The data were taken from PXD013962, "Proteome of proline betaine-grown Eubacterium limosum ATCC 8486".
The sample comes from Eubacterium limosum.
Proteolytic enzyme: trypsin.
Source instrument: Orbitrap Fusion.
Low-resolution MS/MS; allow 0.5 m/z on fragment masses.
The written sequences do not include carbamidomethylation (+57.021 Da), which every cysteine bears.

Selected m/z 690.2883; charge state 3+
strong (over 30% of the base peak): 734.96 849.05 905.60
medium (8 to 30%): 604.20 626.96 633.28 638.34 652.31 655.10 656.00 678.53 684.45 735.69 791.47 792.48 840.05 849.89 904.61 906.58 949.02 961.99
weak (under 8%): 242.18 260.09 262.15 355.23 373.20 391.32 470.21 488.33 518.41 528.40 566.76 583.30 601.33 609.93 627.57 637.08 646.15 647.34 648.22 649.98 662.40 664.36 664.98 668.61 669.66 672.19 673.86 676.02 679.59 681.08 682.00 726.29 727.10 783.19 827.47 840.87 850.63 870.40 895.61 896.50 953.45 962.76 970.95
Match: DGSIDICGTDHAPHSDEDK (prob. 0.99)
Elemental formula: C82H125N25O36S
Precursor error: -0.4 ppm
Share of listed intensity explained: 60%
Backbone bonds with an ion: 11 of 18
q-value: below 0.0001
Order not fixed by the main ion series: G8-A12, P13-D16
Peak identities: 260.09 = b3, 262.15 = y2, 391.32 = y3, 470.21 = b5-H2O, 583.30 = b6-H2O, 601.33 = b6, 604.20 = y16+++, 633.28 = y17+++, 652.31 = y18+++, 655.10 = y12++, 684.45 = prec-H2O+++, 734.96 = y13++, 791.47 = y14++, 827.47 = y7, 840.05 = b16++ or y15-H2O++, 849.05 = y15++, 904.61 = b17++, 905.60 = y16++, 949.02 = y17++, 961.99 = b18++